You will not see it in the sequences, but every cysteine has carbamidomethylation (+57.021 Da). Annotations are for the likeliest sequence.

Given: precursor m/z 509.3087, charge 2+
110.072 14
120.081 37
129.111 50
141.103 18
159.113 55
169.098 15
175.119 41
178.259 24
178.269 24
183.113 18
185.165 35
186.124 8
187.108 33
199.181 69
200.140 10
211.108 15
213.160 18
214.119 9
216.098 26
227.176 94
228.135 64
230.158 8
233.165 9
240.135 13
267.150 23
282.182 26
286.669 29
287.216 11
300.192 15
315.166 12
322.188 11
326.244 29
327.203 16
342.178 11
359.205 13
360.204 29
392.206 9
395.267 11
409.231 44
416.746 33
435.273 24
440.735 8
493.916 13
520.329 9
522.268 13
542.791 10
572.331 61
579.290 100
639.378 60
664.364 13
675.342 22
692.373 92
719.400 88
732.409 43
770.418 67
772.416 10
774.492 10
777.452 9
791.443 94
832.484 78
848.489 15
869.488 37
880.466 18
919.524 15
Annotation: {"y1": 175.119, "a2": 199.181, "b2": 227.176, "b3": 326.244, "y3-NH3": 342.178, "y3": 359.205, "y4": 522.268, "y5": 579.290, "y6-NH3": 675.342, "y6": 692.373, "y7": 791.443}
Best hit: LLVLGYPSR [very high]
Formula: C48H80N12O12
Explained intensity: 30%
Backbone bonds with an ion: 6 of 8
Source protein: Hypothetical conserved protein (RHE_PE00061, Q2K054)
Protein positions: 50-58
Organism: Rhizobium etli
Order not shown by the fragments: P7-S8
Probable second peptide in the scan: SVIFHLFR/2 at m/z 509.80, with b2 187.108, b3 300.192, y2 322.188, y3 435.273, y4 572.331, y5 719.400, y6 832.484

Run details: The analysed material came from Rhizobium etli CFN 42. Conditions of this sample: strain: CFN42; material: free-living cells; setting: free-living culture; time: 6 h growth; medium: minimal medium with ammonium chloride and succinate. The digesting enzyme was trypsin. Fragmentation by HCD; spectra measured on LTQ.